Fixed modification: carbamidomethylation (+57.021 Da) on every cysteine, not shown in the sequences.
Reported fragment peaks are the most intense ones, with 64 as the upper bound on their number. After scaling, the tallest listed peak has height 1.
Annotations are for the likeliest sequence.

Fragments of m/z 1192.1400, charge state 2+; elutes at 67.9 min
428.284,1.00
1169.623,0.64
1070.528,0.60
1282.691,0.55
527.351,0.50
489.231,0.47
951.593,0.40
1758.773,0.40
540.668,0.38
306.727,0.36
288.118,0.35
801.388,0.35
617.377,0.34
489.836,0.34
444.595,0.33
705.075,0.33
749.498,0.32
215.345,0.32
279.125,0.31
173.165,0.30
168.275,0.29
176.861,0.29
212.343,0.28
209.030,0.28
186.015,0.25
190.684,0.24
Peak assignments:
- 428.284: y4
- 1282.691: y13
- 527.351: y5
- 489.231: internal-PIYD
- 288.118: internal-GET
Peptide matches:
* LVGETPIYDIIVGNGEGEVPLAK 60%
* other 40%
Precursor neutral mass: 2382.265 Da

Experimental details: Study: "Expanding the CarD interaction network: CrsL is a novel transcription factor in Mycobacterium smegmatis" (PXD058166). Biological source: Mycolicibacterium smegmatis. Digestion enzyme: trypsin. Instrument: Orbitrap Fusion Lumos, HCD.